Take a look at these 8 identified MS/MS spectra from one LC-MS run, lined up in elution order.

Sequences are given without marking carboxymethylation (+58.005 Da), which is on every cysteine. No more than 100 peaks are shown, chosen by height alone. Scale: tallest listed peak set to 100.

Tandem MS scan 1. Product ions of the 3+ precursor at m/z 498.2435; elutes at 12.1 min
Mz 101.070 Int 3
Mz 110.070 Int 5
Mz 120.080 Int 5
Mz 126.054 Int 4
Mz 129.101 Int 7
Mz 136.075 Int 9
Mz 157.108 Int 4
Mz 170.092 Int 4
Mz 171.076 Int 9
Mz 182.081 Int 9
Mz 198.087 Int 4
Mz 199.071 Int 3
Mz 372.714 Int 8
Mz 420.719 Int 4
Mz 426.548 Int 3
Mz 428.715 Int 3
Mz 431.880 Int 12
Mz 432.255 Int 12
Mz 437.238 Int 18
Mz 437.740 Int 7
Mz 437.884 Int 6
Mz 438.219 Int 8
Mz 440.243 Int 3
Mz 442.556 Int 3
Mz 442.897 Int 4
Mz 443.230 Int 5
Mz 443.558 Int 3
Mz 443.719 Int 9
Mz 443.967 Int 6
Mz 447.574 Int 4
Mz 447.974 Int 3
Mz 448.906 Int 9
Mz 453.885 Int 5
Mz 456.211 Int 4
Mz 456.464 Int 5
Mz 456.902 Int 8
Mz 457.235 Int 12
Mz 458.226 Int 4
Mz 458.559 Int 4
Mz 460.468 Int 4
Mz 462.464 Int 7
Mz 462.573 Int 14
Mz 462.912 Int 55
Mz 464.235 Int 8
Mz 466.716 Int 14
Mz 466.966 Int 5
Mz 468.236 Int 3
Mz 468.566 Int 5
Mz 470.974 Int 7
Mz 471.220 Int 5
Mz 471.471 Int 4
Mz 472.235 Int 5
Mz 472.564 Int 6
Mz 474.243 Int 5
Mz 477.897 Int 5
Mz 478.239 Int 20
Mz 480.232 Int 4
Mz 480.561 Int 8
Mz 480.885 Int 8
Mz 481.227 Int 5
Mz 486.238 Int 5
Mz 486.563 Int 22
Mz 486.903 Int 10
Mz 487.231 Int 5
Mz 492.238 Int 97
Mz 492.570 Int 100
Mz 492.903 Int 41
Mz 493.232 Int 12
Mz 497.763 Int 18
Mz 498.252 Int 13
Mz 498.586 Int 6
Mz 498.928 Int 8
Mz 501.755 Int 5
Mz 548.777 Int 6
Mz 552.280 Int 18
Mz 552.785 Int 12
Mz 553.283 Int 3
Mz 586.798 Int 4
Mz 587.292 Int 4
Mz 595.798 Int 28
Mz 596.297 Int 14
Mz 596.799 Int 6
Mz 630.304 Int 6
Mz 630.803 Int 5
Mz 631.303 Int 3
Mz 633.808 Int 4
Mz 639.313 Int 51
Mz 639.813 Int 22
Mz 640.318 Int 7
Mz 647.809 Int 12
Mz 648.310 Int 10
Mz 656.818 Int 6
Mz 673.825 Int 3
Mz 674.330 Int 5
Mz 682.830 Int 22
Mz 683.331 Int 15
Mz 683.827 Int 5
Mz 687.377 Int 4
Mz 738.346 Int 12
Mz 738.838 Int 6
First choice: QSSSTEERRLHY (99%)
Modified residues: none
Monoisotopic mass: 1491.7066 Da
Explained intensity: 53%
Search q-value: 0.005
Fragment ions: 101.070 (a1), 110.070 (imm H), 136.075 (imm Y), 182.081 (y1), 198.087 (b2-H2O), 199.071 (b2-NH3), 372.714 (y5++), 426.548 (y10+++), 437.238 (y6++), 437.740 (y6++ iso1), 492.238 (prec-H2O+++), 492.570 (prec-NH3+++), 492.903 (prec-NH3+++ iso1), 501.755 (y7++), 552.280 (y8++), 552.785 (y8++ iso1), 553.283 (y8++ iso2), 586.798 (y9-H2O++), 587.292 (y9-NH3++), 595.798 (y9++), 596.297 (y9++ iso1), 596.799 (y9++ iso2), 630.304 (y10-H2O++), 630.803 (y10-H2O++ iso1), 631.303 (y10-H2O++ iso2), 639.313 (y10++), 639.813 (y10++ iso1), 640.318 (y10++ iso2), 647.809 (b11-NH3++), 648.310 (b11-NH3++ iso1), 673.825 (y11-H2O++), 674.330 (y11-H2O++ iso1), 682.830 (y11++), 683.331 (y11++ iso1), 683.827 (y11++ iso2)

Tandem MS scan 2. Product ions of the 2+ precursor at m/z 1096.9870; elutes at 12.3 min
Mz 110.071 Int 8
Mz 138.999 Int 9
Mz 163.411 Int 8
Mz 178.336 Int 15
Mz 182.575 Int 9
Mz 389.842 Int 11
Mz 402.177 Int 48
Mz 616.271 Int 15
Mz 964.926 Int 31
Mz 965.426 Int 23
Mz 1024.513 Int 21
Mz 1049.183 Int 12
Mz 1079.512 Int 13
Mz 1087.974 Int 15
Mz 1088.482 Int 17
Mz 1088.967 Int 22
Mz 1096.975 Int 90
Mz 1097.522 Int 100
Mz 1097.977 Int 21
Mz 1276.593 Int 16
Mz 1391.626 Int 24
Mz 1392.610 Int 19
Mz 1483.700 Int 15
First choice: TYHVDAN(deam)DHDQSRKSQQY (90%)
Modified residues: deamidation on N7
Monoisotopic mass: 2191.9519 Da
Explained intensity: 55%
Fragment ions: 110.071 (imm H), 402.177 (b3), 616.271 (b5), 964.926 (y16++), 965.426 (y16++ iso1), 1024.513 (y8), 1087.974 (prec-H2O++), 1088.482 (prec-H2O++ iso1), 1096.975 (prec++), 1276.593 (y10), 1391.626 (y11)

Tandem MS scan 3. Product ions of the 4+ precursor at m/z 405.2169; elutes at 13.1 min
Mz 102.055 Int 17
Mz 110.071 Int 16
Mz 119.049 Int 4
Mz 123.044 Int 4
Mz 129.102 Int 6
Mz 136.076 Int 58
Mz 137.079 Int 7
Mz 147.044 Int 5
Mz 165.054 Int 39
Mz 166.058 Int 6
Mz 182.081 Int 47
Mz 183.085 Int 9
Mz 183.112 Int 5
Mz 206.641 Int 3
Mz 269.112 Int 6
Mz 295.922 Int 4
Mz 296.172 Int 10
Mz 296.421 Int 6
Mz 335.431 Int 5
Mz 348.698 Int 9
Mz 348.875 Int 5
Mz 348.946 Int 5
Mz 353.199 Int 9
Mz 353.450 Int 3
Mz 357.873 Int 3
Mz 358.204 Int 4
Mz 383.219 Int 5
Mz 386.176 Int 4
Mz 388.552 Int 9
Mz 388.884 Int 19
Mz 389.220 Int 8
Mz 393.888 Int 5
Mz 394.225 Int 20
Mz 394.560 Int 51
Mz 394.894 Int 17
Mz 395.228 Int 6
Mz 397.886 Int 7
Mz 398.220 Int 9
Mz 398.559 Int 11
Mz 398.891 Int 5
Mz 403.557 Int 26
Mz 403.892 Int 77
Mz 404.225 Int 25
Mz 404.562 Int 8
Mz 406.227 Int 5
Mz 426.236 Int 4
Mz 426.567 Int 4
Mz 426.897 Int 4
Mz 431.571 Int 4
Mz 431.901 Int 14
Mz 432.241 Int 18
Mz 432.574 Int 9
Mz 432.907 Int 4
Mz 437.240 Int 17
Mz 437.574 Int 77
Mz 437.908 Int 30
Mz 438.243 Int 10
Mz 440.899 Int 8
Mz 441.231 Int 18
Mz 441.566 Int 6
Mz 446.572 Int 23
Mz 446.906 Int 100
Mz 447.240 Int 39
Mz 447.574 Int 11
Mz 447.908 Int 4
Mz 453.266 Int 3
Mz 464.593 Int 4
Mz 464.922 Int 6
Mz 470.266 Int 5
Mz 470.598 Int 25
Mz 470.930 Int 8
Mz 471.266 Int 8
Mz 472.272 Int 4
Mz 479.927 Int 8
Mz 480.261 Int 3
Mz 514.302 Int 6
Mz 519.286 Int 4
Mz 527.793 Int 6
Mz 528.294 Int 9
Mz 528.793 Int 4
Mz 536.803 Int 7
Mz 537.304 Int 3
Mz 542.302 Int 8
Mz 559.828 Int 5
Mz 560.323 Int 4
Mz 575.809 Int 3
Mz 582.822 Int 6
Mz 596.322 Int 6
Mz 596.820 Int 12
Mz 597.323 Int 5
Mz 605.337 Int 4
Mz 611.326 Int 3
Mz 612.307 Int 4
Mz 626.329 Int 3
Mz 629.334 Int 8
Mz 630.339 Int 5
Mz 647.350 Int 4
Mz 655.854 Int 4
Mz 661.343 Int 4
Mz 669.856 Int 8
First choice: RVRSLSERSHEVY (98%)
Modified residues: none
Monoisotopic mass: 1616.8383 Da
Explained intensity: 18%
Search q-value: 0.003
Fragment ions: 102.055 (imm E), 110.071 (imm H), 136.076 (imm Y), 137.079 (imm Y iso1), 182.081 (y1), 183.085 (y1 iso1), 206.641 (b3++), 357.873 (b9+++), 358.204 (b9+++ iso1), 403.557 (b10+++), 446.572 (b11+++), 527.793 (b9-NH3++), 596.322 (b10-NH3++)

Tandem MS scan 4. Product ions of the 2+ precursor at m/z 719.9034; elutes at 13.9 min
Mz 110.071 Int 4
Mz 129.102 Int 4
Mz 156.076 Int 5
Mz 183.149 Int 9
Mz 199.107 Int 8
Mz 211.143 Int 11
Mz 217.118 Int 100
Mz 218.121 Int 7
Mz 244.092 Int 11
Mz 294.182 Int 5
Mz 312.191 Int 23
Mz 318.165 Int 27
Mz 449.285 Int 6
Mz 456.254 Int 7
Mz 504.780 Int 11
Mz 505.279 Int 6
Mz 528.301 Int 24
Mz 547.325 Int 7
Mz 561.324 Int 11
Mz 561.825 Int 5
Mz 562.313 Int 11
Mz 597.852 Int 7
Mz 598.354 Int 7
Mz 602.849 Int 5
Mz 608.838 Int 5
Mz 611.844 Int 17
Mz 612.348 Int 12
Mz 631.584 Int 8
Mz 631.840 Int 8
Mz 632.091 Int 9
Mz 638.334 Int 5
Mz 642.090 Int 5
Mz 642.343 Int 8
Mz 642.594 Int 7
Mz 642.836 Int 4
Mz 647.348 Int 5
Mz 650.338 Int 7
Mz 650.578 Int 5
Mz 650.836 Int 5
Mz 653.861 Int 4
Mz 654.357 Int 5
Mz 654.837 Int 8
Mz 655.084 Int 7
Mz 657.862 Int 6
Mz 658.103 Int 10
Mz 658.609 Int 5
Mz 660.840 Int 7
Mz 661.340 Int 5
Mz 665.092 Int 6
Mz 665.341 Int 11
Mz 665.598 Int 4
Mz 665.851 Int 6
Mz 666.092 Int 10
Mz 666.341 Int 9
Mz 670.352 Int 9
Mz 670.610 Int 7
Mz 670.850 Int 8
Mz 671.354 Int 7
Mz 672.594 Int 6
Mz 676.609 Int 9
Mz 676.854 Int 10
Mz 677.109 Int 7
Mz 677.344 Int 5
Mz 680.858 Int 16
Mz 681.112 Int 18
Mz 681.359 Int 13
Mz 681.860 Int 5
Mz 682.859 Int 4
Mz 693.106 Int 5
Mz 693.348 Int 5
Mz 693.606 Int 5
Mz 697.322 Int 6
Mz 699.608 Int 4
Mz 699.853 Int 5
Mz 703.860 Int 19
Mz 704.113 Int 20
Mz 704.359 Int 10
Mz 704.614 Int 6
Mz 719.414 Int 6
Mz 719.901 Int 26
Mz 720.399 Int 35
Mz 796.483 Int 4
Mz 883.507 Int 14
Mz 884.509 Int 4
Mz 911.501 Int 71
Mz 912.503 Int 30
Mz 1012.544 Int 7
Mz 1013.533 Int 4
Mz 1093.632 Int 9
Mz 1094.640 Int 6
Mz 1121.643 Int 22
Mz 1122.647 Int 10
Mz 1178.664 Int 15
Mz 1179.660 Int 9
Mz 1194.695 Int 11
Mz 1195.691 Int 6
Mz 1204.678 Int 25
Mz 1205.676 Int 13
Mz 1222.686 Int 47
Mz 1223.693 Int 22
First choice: DQVKRNAVPITPT (99%)
Modified residues: none
Monoisotopic mass: 1437.7940 Da
Explained intensity: 56%
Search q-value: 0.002
Fragment ions: 183.149 (int. PI-CO), 199.107 (y2-H2O), 211.143 (int. PI), 217.118 (y2), 218.121 (y2 iso1), 244.092 (b2), 294.182 (int. PIT-H2O), 312.191 (int. PIT), 318.165 (y3), 456.254 (b8++), 504.780 (b9++), 505.279 (b9++ iso1), 528.301 (y5), 561.324 (b10++), 561.825 (b10++ iso1), 598.354 (y11++), 611.844 (b11++), 612.348 (b11++ iso1), 719.901 (prec++), 720.399 (prec++ iso1), 883.507 (a8), 884.509 (a8 iso1), 911.501 (b8), 912.503 (b8 iso1), 1121.643 (b10), 1122.647 (b10 iso1), 1194.695 (a11), 1195.691 (a11 iso1), 1204.678 (b11-H2O), 1205.676 (b11-H2O iso1), 1222.686 (b11), 1223.693 (b11 iso1)

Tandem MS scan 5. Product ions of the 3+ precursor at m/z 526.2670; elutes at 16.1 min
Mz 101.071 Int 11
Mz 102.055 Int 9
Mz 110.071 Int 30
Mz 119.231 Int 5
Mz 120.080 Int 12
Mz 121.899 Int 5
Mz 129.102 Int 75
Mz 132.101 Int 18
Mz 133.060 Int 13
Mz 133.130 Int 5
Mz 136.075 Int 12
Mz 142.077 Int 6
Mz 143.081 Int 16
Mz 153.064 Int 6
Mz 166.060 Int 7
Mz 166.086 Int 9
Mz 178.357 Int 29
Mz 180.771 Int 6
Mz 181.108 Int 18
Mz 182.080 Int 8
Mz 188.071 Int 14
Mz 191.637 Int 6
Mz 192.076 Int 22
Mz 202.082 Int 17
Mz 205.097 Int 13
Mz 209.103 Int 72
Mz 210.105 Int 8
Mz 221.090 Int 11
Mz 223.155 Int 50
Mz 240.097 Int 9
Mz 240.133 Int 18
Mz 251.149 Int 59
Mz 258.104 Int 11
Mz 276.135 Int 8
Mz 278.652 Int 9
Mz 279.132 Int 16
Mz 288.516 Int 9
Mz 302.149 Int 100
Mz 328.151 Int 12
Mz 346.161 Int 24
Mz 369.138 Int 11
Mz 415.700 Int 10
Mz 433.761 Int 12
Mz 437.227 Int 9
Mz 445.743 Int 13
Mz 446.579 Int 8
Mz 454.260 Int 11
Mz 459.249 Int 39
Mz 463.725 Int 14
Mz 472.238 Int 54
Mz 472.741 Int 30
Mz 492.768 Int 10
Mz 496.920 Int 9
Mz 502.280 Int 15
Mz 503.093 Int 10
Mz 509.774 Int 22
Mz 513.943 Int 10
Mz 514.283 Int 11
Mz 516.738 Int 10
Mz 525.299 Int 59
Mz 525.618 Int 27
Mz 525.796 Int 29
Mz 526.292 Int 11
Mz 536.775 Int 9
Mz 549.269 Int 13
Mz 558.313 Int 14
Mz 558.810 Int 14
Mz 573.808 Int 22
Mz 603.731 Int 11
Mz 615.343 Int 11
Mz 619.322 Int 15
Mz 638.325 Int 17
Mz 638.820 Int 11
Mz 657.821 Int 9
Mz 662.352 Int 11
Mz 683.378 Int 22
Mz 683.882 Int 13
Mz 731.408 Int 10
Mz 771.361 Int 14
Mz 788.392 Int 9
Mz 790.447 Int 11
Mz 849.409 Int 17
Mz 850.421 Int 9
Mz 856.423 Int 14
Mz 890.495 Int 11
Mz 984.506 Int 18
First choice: KNPTHLAQQQEPW (90%)
Modified residues: none
Monoisotopic mass: 1575.7794 Da
Explained intensity: 17%
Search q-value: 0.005
Fragment ions: 101.071 (imm Q), 102.055 (imm E), 110.071 (imm H), 205.097 (y1), 302.149 (y2), 437.227 (b8-NH3++), 445.743 (b8++), 509.774 (b9++), 573.808 (b10++), 638.325 (b11++), 890.495 (b8)

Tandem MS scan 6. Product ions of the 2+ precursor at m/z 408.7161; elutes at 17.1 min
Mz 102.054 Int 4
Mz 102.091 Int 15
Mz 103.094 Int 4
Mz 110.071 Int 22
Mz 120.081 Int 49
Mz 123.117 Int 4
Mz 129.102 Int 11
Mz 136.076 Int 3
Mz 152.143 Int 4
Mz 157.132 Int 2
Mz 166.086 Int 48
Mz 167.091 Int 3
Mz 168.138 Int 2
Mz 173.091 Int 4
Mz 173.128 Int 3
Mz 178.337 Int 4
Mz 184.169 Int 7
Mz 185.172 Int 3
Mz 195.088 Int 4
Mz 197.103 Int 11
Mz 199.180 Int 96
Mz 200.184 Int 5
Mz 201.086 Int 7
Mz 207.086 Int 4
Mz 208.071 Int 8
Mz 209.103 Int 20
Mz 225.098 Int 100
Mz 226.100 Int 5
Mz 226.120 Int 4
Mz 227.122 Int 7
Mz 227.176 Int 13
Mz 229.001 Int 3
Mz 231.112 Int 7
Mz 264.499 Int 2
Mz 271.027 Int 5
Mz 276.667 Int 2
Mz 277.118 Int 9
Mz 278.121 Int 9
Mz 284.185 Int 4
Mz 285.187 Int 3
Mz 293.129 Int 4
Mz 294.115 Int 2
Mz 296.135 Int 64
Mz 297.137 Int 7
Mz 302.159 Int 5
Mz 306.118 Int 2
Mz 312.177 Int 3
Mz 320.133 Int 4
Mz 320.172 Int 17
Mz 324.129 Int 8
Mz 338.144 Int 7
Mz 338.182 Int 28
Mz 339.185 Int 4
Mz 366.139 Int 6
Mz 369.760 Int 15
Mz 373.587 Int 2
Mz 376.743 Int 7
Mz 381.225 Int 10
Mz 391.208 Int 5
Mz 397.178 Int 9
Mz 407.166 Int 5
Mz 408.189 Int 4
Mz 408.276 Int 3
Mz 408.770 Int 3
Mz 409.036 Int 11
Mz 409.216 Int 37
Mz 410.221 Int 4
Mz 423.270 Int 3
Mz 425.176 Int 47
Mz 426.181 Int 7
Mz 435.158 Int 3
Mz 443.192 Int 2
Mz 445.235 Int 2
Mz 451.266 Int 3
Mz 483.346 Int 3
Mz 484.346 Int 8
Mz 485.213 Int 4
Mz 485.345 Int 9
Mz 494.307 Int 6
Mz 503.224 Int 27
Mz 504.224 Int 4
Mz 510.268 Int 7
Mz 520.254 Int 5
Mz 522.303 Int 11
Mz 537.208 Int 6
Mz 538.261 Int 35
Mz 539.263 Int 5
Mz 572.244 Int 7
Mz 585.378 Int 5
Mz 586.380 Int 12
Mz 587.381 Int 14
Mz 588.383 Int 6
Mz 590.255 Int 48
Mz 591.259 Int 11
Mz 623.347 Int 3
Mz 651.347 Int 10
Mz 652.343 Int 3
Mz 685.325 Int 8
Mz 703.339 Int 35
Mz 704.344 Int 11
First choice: HSLIAEF (95%)
Modified residues: none
Monoisotopic mass: 815.4178 Da
Explained intensity: 29%
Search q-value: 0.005
Fragment ions: 102.054 (imm E), 110.071 (imm H), 120.081 (imm F), 166.086 (y1), 167.091 (y1 iso1), 197.103 (a2), 207.086 (b2-H2O), 225.098 (b2), 226.100 (b2 iso1), 277.118 (y2-H2O), 320.172 (b3-H2O), 338.182 (b3), 339.185 (b3 iso1), 423.270 (a4), 451.266 (b4), 494.307 (a5), 522.303 (b5), 623.347 (a6), 651.347 (b6)

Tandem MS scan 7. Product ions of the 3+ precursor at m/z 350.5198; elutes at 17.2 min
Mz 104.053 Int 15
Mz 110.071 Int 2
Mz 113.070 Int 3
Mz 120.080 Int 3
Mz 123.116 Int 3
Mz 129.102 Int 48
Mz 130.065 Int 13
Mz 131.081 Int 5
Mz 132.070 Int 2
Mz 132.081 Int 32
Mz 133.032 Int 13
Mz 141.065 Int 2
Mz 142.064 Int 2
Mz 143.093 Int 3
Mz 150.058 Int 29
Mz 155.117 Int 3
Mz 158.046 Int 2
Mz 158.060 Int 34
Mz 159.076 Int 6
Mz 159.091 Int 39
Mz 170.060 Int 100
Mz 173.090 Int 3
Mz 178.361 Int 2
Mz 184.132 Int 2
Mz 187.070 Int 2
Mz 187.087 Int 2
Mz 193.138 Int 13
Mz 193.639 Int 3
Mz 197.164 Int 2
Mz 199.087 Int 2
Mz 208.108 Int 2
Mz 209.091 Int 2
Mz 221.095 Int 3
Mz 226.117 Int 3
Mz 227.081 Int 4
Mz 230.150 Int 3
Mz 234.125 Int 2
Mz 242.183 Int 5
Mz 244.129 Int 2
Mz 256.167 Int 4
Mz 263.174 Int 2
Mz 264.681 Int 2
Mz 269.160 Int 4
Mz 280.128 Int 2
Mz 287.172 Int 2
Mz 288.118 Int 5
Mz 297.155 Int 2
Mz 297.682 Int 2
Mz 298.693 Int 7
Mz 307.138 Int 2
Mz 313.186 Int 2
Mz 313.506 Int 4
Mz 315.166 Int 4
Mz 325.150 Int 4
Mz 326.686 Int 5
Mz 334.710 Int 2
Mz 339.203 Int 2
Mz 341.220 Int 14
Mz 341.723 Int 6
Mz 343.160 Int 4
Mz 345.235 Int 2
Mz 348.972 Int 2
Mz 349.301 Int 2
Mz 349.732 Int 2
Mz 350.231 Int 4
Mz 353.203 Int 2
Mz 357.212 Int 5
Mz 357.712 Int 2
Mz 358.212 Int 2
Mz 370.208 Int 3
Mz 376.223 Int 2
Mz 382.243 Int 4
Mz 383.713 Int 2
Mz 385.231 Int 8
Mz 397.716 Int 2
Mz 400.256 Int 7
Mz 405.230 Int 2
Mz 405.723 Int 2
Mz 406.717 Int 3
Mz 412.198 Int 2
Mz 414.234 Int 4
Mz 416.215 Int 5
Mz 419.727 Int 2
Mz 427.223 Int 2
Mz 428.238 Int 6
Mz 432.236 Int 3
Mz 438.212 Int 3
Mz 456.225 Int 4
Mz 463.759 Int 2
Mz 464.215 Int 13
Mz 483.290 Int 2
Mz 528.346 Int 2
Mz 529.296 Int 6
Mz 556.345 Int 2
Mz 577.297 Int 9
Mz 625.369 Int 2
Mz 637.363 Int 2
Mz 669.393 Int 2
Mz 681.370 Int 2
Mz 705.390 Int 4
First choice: WGTKIKDAM (98%)
Modified residues: none
Monoisotopic mass: 1048.5376 Da
Explained intensity: 23%
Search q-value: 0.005
Fragment ions: 104.053 (imm M), 150.058 (y1), 159.091 (imm W), 221.095 (y2), 269.160 (int. GTK-H2O), 287.172 (int. GTK), 315.166 (int. KDA), 353.203 (y6++), 357.212 (int. IKD), 358.212 (int. IKD iso1), 400.256 (int. GTKI), 406.717 (b7-NH3++), 432.236 (y8++), 456.225 (b4-NH3), 464.215 (y4), 577.297 (y5), 705.390 (y6)

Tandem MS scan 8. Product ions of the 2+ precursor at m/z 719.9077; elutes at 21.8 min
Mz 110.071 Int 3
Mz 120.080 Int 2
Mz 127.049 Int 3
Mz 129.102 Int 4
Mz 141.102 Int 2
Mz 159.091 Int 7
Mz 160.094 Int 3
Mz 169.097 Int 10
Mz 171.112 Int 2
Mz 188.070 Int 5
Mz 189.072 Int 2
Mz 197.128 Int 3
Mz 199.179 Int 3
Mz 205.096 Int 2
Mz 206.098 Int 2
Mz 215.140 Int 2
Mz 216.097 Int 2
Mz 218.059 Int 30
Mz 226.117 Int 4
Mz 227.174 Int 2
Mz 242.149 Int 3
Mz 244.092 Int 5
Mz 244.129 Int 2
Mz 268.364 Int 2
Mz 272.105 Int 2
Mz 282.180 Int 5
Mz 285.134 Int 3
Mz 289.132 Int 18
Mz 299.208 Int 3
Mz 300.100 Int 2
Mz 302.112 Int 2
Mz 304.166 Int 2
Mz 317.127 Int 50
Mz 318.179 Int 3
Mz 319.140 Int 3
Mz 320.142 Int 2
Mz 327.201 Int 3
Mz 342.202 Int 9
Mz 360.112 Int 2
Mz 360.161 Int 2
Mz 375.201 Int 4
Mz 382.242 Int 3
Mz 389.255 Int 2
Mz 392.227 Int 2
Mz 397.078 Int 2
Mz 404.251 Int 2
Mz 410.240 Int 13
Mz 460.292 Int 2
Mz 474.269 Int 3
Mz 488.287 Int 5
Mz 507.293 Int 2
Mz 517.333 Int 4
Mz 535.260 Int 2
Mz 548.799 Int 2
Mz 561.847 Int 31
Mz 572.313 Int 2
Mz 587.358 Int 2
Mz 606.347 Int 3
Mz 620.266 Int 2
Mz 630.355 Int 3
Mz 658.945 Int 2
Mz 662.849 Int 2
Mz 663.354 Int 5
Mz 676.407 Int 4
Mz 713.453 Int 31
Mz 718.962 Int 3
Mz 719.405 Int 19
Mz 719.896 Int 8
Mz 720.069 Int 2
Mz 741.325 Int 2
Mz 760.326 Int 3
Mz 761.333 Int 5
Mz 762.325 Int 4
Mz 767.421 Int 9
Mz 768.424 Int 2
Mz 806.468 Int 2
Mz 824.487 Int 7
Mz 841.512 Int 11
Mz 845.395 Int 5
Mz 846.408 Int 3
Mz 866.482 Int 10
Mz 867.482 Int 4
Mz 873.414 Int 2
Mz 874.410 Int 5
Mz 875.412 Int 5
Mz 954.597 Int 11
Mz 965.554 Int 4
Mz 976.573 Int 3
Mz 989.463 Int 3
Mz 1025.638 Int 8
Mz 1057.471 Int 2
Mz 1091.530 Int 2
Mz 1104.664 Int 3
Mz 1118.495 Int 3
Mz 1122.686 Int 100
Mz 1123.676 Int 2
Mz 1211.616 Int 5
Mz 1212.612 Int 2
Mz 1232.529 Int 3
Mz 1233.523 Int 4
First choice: LLDMVVHNDRLL picked at isotope +1 (90%)
Modified residues: none
Monoisotopic mass: 1436.7810 Da
Explained intensity: 12%
Fragment ions: 110.071 (imm H), 199.179 (a2), 227.174 (b2), 342.202 (b3), 375.201 (y6-H2O++), 474.269 (y8-H2O++), 548.799 (y9++), 572.313 (b5), 630.355 (y5), 662.849 (y11++), 663.354 (y11++ iso1), 767.421 (y6), 768.424 (y6 iso1), 866.482 (y7), 867.482 (y7 iso1), 965.554 (y8), 1211.616 (y10), 1212.612 (y10 iso1)

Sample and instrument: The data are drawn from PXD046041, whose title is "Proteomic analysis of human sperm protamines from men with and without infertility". The sample was sourced from Homo sapiens. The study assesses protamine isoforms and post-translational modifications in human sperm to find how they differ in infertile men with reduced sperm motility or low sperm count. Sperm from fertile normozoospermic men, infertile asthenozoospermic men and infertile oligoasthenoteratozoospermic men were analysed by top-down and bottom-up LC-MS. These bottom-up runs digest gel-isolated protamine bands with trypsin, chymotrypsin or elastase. Conditions of this sample: material: sperm; extract: acid-extracted protamines, gel bands of protamine 1 and 2. Proteolytic enzyme: chymotrypsin. Spectrometer: Orbitrap Fusion Lumos.